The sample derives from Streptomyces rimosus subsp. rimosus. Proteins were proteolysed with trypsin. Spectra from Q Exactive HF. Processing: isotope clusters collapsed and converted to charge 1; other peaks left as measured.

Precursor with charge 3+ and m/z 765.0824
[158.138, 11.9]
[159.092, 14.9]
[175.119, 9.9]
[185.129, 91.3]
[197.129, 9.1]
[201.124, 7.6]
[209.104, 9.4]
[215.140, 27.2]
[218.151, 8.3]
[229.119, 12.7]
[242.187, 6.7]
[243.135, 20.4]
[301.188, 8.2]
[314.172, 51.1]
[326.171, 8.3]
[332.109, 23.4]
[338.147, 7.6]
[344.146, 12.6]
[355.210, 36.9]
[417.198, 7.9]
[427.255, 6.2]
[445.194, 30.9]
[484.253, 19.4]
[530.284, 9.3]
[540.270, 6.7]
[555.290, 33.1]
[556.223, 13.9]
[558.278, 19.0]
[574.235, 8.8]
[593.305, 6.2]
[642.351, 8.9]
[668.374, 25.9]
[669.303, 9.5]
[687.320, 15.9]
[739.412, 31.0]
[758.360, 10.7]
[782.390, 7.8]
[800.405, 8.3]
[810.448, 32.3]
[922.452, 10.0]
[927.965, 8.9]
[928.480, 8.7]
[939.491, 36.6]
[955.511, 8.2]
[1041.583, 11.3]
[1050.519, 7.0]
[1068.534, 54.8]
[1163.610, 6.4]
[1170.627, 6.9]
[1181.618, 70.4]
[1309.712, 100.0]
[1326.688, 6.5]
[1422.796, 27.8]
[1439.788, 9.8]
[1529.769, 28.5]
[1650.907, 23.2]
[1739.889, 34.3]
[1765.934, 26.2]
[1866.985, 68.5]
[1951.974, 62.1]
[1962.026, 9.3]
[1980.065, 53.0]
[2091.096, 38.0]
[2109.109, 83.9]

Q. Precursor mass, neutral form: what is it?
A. The m/z less the proton mass (1.00728), all multiplied by 3, is 2292.225 Da.

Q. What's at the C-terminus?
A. K = lysine.

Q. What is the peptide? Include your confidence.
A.
1) AIELTDDLIKLEEAALAEHAK - 99%

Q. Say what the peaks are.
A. 1309.712 = y12 | 185.129 = b2 | 2109.109 = y19 | 1181.618 = y11 | 1866.985 = y17 | 1068.534 = y10 | 1980.065 = y18 | 314.172 = b3 | 2091.096 = y19-H2O | 355.210 = y3 | 939.491 = y9 | 555.290 = y5 | 810.448 = y8 | 739.412 = y7 | 445.194 = LTDD internal | 1422.796 = y13 | 215.140 = LT internal | 1765.934 = y16 | 668.374 = y6 | 332.109 = TDD internal | 1650.907 = y15 | 243.135 = IE internal | 484.253 = y4 | 229.119 = DL internal | 344.146 = DDL internal | 758.360 = b7 | 209.104 = HA internal | 197.129 = LT-H2O internal | 218.151 = y2 | 338.147 = AEH internal | 201.124 = y2-NH3 | 1050.519 = y10-H2O | 242.187 = IK internal | 1163.610 = y11-H2O | 427.255 = b4

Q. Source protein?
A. ESAT-6-like protein (SRIMR7_06830, A0ABY3YV82), residues 2 to 22.